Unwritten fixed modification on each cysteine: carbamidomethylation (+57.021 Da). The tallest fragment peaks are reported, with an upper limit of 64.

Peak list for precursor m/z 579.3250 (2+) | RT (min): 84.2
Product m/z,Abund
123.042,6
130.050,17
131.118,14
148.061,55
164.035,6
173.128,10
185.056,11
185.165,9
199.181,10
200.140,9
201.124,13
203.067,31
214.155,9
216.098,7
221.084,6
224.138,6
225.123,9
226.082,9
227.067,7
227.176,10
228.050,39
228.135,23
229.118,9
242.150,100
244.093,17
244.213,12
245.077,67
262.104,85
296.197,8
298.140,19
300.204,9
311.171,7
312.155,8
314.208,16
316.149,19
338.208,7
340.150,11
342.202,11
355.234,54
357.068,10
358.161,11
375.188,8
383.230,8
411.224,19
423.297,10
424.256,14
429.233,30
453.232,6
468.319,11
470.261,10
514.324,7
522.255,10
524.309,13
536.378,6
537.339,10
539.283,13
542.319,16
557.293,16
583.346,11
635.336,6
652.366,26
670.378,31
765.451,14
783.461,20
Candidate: IQILDSLLNE (99%)
Mass error: +1.3 ppm
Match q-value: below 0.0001
Precursor neutral mass: 1156.635 Da
Order not fixed by the main ion series: I1-Q2
Peak identities: 130.050: y(1)-H2O, 148.061: y(1), 173.128: internal-SL-CO, 185.056: internal-DS-H2O, 199.181: internal-IL-CO, 200.140: internal-LN-CO, 201.124: internal-SL, 203.067: internal-DS, 214.155: a(2), 224.138: b(2)-H2O, 225.123: b(2)-NH3, 227.176: internal-IL, 228.135: internal-LN, 229.118: internal-LD, 242.150: b(2), 244.093: y(2)-H2O, 245.077: y(2)-NH3, 262.104: y(2), 296.197: internal-SLL-H2O, 298.140: internal-LDS-H2O, 314.208: internal-SLL, 316.149: internal-LDS, 338.208: b(3)-NH3, 342.202: internal-ILD, 355.234: b(3), 358.161: y(3)-NH3, 375.188: y(3), 429.233: internal-ILDS, 468.319: b(4), 470.261: y(4)-H2O, 557.293: y(5)-H2O, 583.346: b(5), 652.366: b(6)-H2O, 670.378: b(6), 765.451: b(7)-H2O, 783.461: b(7)

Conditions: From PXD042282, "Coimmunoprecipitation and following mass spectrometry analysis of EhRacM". This one is from Entamoeba histolytica HM-1:IMSS. Recorded for this sample: strain: HM-1:IMSS; material: trophozoites; genotype: HA-EhRacM overexpression; treatment: DSP crosslinking; medium: BIS medium; extract: anti-HA co-immunoprecipitation eluate. The protease used was trypsin. Tandem mass spectra were obtained on Orbitrap Fusion Lumos.